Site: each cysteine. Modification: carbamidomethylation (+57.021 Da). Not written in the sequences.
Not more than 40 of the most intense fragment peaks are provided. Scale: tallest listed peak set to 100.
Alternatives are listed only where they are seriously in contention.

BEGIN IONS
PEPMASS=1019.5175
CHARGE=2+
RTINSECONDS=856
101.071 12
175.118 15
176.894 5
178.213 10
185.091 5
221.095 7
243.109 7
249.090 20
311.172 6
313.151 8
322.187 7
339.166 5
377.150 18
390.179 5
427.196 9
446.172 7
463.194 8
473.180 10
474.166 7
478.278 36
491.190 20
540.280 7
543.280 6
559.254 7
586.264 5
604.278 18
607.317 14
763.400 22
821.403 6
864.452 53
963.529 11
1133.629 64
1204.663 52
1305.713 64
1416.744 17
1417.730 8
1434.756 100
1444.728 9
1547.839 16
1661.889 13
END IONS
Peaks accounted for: y1 +R at 175.118, y2 +F at 322.187, y4 +GV at 478.278, y5 +E at 607.317, y7 +GV at 763.400, y8 +T at 864.452, y9 +V at 963.529, y11 +LG at 1133.629, y12 +A at 1204.663, y13 +T at 1305.713, y14 +E at 1434.756, y15 +I at 1547.839, y16 +N at 1661.889, b2 +M(+15.99)T at 249.090, b3 +Q at 377.150, b4 +N at 491.190, b5 +I at 604.278, y14-H2O at 1416.744, y14-NH3 at 1417.730, b2-CH4SO at 185.091, b3-CH4SO at 313.151, b4-H2O at 473.180, b4-NH3 at 474.166, b5-CH4SO at 540.280, b5-H2O at 586.264, a2 at 221.095, a4 at 463.194, int QN at 243.109, Imm-Q at 101.071
Suggested sequence: M(+15.99)TQNIETALGVTGVEGVFR
Certainty: almost certain
Mods: oxidation on M1
Molecular formula: C87H144N24O30S
Explained intensity: 89%
Cleavages seen: 14 of 18
Precursor neutral mass: 2037.020 Da
Residues the ladder does not order: M1-T2, L9-G10, G13-V14, G16-V17

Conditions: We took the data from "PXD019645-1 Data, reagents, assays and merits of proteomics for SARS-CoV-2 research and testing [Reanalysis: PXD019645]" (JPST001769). Protein digestion was performed with trypsin. Instrument = Orbitrap Fusion Lumos.